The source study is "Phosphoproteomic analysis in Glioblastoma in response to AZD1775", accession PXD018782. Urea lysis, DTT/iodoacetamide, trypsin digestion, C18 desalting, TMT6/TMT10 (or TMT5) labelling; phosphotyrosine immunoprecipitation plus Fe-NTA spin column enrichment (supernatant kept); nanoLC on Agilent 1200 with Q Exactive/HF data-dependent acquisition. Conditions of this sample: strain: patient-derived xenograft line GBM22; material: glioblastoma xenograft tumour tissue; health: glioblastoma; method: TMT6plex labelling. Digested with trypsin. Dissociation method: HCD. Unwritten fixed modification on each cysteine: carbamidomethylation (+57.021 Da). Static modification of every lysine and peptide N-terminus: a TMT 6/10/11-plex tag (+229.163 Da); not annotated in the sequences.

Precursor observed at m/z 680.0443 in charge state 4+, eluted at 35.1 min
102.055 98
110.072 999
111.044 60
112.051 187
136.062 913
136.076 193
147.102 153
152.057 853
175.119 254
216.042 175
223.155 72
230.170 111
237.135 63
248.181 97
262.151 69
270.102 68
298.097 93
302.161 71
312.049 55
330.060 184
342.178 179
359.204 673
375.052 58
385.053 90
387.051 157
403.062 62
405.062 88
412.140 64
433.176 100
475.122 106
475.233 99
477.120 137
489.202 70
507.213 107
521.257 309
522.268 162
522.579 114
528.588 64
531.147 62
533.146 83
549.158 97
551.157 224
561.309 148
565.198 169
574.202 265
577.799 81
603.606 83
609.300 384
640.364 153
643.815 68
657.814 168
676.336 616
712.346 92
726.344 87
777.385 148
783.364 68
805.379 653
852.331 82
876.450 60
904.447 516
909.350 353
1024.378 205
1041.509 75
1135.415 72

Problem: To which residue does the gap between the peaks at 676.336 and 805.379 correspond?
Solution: Observed 129.043, residue mass 129.043, matched to glutamate (E).

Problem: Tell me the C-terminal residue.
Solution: It is arginine (R).

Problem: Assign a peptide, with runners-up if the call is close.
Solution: TTEDEVHICHNQDGY[Phospho]SYPSR (very strong)

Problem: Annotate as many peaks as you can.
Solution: 110.072 imm H; 359.204 y3; 805.379 b5; 676.336 b4; 904.447 b6; 609.300 y5; 909.350 y7; 521.257 b7^2; 175.119 y1; 551.157 int. GY[Phospho]SY; 1024.378 y8; 136.076 imm Y; 342.178 y3-NH3; 216.042 imm Y(ph); 657.814 b9^2; 522.268 y4; 561.309 b3; 777.385 a5; 522.579 b11^3; 230.170 intact tag; 102.055 imm E; 298.097 int. CH; 726.344 b10^2; 603.606 b13^3; 852.331 y6; 577.799 b8^2; 1041.509 b7; 1135.415 y9-NH3; 262.151 y2; 783.364 b11^2; 270.102 int. CH-CO; 412.140 int. CHN; 237.135 int. VH; 876.450 a6

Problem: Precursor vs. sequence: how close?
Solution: The calculated m/z is 680.0430, so the error is +2.0 ppm.